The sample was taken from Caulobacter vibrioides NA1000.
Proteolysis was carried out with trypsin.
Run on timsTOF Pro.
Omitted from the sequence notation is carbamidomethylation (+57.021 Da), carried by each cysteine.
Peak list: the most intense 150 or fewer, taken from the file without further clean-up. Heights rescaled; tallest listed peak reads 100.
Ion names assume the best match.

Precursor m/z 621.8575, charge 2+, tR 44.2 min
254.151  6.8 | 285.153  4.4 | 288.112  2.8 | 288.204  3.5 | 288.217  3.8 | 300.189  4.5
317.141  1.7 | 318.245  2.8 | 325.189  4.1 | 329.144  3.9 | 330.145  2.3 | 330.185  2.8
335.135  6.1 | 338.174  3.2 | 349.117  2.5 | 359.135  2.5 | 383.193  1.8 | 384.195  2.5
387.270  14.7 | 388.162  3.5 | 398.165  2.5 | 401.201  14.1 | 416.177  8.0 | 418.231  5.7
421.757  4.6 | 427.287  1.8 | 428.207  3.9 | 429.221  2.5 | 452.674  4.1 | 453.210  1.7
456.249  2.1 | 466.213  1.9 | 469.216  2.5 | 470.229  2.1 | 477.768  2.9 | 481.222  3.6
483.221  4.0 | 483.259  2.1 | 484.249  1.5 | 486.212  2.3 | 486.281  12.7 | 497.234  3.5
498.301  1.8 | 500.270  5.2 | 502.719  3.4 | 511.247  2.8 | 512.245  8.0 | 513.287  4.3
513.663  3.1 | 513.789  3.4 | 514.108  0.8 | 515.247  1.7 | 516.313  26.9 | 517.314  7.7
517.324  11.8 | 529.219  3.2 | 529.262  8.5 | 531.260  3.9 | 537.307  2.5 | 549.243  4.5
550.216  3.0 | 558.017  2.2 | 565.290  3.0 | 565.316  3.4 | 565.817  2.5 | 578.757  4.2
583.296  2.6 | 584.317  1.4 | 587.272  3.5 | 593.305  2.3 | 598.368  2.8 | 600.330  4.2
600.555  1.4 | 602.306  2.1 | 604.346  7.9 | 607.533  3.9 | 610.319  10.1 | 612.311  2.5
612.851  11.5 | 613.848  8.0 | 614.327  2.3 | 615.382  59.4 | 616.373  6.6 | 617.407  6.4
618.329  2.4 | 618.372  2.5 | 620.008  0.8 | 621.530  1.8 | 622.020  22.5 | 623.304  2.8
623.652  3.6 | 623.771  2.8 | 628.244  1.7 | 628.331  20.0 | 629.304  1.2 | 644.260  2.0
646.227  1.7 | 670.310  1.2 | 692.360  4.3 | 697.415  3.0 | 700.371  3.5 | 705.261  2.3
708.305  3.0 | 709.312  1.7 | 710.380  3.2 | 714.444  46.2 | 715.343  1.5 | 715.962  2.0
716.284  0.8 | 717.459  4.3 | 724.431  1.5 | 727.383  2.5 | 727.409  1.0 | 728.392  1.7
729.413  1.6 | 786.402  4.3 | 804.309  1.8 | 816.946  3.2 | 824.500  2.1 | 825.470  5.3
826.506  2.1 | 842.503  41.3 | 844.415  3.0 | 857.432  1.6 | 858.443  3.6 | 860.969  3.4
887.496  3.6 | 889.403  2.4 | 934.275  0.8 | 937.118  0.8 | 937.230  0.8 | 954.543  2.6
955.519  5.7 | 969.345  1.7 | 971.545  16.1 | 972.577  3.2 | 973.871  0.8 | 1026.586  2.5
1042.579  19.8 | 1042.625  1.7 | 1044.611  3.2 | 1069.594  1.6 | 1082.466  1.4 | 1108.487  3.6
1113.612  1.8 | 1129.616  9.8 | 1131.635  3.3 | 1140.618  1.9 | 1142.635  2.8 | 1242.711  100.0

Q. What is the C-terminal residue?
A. That is arginine (R).

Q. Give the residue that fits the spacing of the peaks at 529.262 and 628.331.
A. Observed 99.069, residue mass 99.068, matched to valine (V).

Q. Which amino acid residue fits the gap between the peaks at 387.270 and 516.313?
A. The spacing of 129.043 matches glutamate (E), whose residue mass is 129.043.

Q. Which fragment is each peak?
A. 254.151 is b3-H2O; 288.204 is y2; 329.144 is int(AEQ); 383.193 is b4-H2O; 387.270 is y3; 401.201 is b4; 416.177 is int(SAEQ); 421.757 is y7++; 477.768 is y8-NH3++; 486.281 is y8++; 498.301 is y4-H2O; 511.247 is b5-H2O; 512.245 is b5-NH3; 513.287 is y9-NH3++; 513.789 is y9-NH3++ iso1; 516.313 is y4; 517.314 is y4 iso1; 529.262 is b5; 565.316 is y10++; 565.817 is y10++ iso1; 600.330 is a6; 610.319 is b6-H2O; 612.851 is precursor-H2O++; 615.382 is y5; 628.331 is b6; 697.415 is y6-NH3; 710.380 is b7-NH3; 714.444 is y6; 727.409 is b7; 824.500 is y7-H2O; 825.470 is y7-NH3; 842.503 is y7; 954.543 is y8-NH3; 955.519 is b9; 971.545 is y8; 1042.579 is y9; 1129.616 is y10

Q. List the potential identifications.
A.
* LSAEQVVEVLR | 99%

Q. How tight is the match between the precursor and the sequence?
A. With a calculated m/z of 621.8563, the error comes to +2.0 ppm.